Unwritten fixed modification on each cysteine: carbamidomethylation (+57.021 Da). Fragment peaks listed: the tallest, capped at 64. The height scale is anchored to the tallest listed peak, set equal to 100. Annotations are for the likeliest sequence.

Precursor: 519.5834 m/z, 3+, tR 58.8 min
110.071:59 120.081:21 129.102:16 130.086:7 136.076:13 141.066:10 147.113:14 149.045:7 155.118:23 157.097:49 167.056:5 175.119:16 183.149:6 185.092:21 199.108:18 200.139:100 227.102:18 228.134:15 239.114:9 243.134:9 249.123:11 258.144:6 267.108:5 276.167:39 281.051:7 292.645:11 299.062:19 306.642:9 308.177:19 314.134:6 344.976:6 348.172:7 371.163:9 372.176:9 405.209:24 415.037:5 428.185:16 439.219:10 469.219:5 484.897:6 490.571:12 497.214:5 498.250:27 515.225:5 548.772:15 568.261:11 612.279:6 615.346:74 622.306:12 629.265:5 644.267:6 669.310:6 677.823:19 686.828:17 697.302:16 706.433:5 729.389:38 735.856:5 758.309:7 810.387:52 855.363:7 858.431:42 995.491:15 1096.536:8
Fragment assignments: 110.071 = imm(H); 120.081 = imm(F); 157.097 = a2; 175.119 = y1; 185.092 = b2; 199.108 = PE-CO internal; 227.102 = PE internal; 239.114 = TH internal; 243.134 = LE internal; 249.123 = FT internal; 267.108 = HE internal; 276.167 = y2; 308.177 = y5^2; 314.134 = b3; 405.209 = y3; 490.571 = y12^3; 498.250 = y8^2; 515.225 = EFTH internal; 548.772 = y9^2; 568.261 = b10-NH3^2; 612.279 = PEFTH internal; 615.346 = y5; 622.306 = y10^2; 677.823 = y11-H2O^2; 686.828 = y11^2; 729.389 = y6; 858.431 = y7; 995.491 = y8; 1096.536 = y9
Peptide matches:
#1 SPEFTHENPLETR (99%)
Mods: none | Formula: C67H101N19O24 | Backbone bonds with an ion: 11 of 12 | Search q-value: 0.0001 | Protein: Sodium/potassium-transporting ATPase subunit alpha-2 (ATP1A2, A2VDL6) | Organism: Bos taurus | Observed mass: 1555.728 Da | Order not fixed by the main ion series: P9-L10

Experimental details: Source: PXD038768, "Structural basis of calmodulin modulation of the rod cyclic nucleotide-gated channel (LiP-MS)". Taxonomy: Bos taurus. Digest: trypsin. How were the spectra acquired? On Orbitrap Exploris 480, using HCD.